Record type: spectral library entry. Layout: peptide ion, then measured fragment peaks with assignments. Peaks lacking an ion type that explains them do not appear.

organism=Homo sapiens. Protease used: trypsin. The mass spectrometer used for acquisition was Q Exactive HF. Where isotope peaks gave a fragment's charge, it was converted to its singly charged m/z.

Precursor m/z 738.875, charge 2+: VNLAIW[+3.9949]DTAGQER
175.1188=28 y1
197.0917=15 b2-NH3
200.1389=10 internal NL-CO
214.1188=100 b2
228.1332=20 internal NL
299.1706=19 internal NLA
327.2017=40 b3
398.2390=13 b4
489.2385=11 y4
661.3260=50 y6
776.3489=37 y7
949.3948=18 y8-NH3
966.4281=91 y8
1079.5138=41 y9
1150.5383=56 y10
Est. probability: 90%